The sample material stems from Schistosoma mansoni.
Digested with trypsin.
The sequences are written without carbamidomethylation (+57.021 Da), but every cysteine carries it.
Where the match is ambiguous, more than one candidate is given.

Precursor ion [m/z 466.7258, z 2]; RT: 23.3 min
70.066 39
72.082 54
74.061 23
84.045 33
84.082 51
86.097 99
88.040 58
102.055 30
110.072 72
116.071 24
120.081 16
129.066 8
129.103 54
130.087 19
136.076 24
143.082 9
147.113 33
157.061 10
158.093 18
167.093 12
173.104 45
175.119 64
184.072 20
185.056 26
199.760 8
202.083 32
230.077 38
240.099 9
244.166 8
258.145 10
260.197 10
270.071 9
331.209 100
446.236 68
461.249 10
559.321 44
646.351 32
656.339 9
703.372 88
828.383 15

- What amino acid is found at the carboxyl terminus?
  That is arginine (R).

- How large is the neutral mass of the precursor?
  Neutral mass: 931.437 Da; formula: (m/z − 1.00728) × 2.

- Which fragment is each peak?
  {"y3": 331.209, "immonium L/I": 86.097, "y7": 703.372, "y4": 446.236, "y1": 175.119, "immonium D": 88.040, "immonium V": 72.082, "y5": 559.321, "b2": 230.077, "a2": 202.083, "y6": 646.351, "y1-NH3": 158.093, "internal GSI": 258.145, "b3-NH3": 270.071}

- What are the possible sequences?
  NDGSIDGVR
Confidence: 99%

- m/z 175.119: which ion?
  At m/z 175.119 the ion is y1, which denotes the last residue (R), charge 1+.

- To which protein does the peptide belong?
  Putative tubulin-specific chaperone B (Tubulin folding cofactor B) (G4V5V7), residues 201 to 209.

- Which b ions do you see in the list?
  b2.